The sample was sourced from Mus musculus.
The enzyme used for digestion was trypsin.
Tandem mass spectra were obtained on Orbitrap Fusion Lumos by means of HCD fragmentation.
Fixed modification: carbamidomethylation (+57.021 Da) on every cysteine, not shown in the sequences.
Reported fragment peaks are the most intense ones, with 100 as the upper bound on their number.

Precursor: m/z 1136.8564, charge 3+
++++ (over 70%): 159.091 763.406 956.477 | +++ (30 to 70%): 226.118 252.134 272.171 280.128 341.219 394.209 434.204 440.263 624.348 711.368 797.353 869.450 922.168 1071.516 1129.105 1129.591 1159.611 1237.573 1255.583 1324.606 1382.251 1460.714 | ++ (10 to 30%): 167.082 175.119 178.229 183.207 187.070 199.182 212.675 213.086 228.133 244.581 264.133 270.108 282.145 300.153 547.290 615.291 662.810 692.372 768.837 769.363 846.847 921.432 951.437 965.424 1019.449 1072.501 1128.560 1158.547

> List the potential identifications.
LLEQAHAPWLWDAWGPDS[+79.9663]PSDSSASPSPAPR
Confidence: probable

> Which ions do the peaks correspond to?
imm W at 159.091; y1 at 175.119; internal DA at 187.070; a2 at 199.182; internal PD at 213.086; internal PSP-H2O at 264.133; internal GPD at 270.108; y2 at 272.171; internal PSP at 282.145; y4 at 440.263; y6 at 624.348; y14-H3PO4(2+) at 662.810; b6 at 692.372; y7 at 711.368; b7 at 763.406; y16-H3PO4(2+) at 768.837; internal PWLWDA at 769.363; y17-H3PO4(2+) at 797.353; y9 at 869.450; y10 at 956.477; y11 at 1071.516; y12 at 1158.547; b10 at 1159.611; y13-H2O at 1237.573; y13 at 1255.583; y14-H3PO4 at 1324.606; b12 at 1460.714

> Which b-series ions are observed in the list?
b6, b7, b10 and b12.

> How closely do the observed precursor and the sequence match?
Against the calculated m/z of 1136.8489, the error is +6.6 ppm.

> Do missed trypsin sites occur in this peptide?
No, none.